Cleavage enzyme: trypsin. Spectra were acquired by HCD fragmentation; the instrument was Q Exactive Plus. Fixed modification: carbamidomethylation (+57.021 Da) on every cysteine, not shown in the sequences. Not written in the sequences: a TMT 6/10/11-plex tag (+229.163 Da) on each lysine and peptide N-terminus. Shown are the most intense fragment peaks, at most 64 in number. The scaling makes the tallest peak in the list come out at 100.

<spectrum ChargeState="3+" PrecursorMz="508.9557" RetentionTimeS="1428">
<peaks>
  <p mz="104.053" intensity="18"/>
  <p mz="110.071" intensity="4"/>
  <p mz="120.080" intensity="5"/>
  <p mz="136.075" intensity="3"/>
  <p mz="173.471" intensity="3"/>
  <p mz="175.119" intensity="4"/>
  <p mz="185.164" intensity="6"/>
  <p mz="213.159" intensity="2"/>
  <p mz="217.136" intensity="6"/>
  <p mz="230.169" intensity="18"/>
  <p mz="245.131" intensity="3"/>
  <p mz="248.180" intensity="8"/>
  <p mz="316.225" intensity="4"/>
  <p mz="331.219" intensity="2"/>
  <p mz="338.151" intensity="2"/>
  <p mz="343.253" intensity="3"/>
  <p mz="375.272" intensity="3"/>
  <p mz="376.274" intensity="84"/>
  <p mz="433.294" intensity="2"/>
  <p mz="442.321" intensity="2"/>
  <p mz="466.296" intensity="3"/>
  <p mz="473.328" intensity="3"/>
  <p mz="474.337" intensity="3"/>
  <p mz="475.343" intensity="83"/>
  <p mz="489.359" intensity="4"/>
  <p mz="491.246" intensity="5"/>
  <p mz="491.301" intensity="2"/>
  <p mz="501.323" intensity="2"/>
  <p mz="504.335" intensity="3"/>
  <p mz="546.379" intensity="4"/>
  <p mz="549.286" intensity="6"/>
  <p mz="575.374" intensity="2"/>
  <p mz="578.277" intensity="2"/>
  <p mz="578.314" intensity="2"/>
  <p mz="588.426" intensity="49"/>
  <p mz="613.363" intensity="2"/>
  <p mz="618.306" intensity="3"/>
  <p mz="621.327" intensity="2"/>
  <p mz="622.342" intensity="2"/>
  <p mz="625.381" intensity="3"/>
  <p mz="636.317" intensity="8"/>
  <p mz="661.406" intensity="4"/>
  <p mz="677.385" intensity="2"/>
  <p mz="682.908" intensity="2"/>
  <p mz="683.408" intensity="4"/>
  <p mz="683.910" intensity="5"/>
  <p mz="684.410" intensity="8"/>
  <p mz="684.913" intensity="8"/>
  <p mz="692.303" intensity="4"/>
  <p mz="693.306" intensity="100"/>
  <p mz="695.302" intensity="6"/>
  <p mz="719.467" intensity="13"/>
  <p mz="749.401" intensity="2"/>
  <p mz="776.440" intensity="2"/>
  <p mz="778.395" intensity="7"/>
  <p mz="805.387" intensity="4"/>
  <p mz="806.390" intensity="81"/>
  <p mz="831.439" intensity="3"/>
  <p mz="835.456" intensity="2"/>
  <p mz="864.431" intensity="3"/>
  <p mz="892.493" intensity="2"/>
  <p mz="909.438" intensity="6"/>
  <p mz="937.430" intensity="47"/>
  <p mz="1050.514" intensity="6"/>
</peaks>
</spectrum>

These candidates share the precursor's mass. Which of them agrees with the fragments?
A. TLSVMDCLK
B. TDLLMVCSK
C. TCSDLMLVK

Chosen: C (TCSDLMLVK). Series b and y, matched ions: 3 for A, 2 for B and 11 for C.

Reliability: 99%
Identified fragments: 376.274 is y1, 475.343 is y2, 588.426 is y3, 719.467 is y4, 331.219 is b1, 491.246 is b2, 578.277 is b3, 693.306 is b4, 806.390 is b5, 937.430 is b6, 1050.514 is b7, 778.395 is a5, 909.438 is a6, 185.164 is internal LV-CO, 213.159 is internal LV, 217.136 is internal LM-CO, 245.131 is internal LM, 104.053 is imm(M), 230.169 is intact tag